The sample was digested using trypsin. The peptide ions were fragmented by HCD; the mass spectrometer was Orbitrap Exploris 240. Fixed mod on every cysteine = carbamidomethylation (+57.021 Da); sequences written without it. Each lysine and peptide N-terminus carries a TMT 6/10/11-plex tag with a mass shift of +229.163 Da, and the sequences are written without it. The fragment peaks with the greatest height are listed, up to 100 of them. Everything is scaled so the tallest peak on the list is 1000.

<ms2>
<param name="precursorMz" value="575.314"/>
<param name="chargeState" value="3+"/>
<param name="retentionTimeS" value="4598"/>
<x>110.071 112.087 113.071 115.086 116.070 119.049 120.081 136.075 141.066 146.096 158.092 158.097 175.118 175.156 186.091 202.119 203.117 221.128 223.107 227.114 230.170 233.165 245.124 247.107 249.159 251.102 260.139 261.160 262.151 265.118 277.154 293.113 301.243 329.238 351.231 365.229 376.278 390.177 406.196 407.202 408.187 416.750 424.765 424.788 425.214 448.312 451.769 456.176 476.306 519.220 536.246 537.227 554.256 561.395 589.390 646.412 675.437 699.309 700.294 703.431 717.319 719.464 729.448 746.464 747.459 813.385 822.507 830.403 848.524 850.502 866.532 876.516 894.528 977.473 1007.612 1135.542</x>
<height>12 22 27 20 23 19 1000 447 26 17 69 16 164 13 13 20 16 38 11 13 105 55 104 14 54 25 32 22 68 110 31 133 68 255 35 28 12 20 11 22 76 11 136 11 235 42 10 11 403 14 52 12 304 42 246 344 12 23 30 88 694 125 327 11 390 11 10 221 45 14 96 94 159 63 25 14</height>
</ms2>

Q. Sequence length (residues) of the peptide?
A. The peptide is 12 residues long.

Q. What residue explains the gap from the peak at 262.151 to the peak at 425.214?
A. The spacing of 163.063 matches tyrosine (Y), whose residue mass is 163.063.

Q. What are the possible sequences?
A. VFLGTFLYEYSR [99%]

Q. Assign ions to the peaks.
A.
112.087,imm(R-NH3)
120.081,imm(F)
136.075,imm(Y)
158.092,y1-NH3
175.118,y1
223.107,internal YS-CO
230.170,intact tag
233.165,internal FL-CO
245.124,y2-NH3
249.159,internal LY-CO
251.102,internal YS
261.160,internal FL
262.151,y2
265.118,internal YE-CO
277.154,internal LY
293.113,internal YE
301.243,a1
329.238,b1
406.196,internal LYE
407.202,y3-H2O
408.187,y3-NH3
425.214,y3
448.312,a2
456.176,internal YEY
476.306,b2
536.246,y4-H2O
537.227,y4-NH3
554.256,y4
561.395,a3
589.390,b3
646.412,b4
699.309,y5-H2O
700.294,y5-NH3
717.319,y5
719.464,a5
729.448,b5-H2O
747.459,b5
830.403,y6
866.532,a6
876.516,b6-H2O
894.528,b6
977.473,y7
1007.612,b7
1135.542,y9

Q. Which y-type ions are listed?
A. y1, y2, y3, y4, y5, y6, y7 and y9.

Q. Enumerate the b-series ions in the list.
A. b1, b2, b3, b4, b5, b6 and b7.

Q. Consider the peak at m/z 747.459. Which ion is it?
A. m/z: 747.459 | Ion: b5 | Description: the first 5 residues (VFLGT), charge 1+

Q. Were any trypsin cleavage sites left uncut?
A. Count: 0.